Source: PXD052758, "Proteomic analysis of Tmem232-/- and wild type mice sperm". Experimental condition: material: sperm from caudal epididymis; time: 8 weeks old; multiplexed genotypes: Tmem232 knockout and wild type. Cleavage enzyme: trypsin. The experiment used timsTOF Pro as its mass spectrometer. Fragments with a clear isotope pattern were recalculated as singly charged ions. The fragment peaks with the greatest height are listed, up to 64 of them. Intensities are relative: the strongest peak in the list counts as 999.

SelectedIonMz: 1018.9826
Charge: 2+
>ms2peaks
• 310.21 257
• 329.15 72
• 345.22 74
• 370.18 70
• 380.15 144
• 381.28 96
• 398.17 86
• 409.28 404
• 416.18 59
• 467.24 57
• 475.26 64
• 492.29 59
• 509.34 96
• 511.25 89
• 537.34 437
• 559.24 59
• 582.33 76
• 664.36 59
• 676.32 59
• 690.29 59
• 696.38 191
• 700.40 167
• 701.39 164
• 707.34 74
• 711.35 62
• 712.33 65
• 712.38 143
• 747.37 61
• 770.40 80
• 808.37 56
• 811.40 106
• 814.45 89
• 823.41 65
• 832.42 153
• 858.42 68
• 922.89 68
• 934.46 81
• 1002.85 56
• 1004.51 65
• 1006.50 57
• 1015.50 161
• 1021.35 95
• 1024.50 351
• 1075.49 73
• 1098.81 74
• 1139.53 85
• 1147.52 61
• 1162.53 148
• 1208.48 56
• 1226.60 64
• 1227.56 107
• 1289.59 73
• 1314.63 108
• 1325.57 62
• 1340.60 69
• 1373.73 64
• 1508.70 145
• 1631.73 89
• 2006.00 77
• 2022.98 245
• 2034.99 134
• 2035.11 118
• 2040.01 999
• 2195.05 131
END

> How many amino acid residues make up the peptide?
Residue count: 18.

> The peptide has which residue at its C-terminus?
That is arginine (R).

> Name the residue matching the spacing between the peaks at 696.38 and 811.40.
The peaks are 115.02 apart, matching aspartate (D) with residue mass 115.03.

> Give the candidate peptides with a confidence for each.
EQASLFAQM[Oxidation]GFDGFFLGR
Chance of being right: 99%

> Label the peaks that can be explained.
329.15 is b3; 345.22 is y3; 398.17 is b4-H2O; 416.18 is b4; 475.26 is y4-NH3; 492.29 is y4; 511.25 is b5-H2O; 676.32 is b6; 696.38 is y6; 747.37 is b7; 811.40 is y7; 1015.50 is y9; 1162.53 is y10; 1226.60 is y11-CH4SO; 1508.70 is y13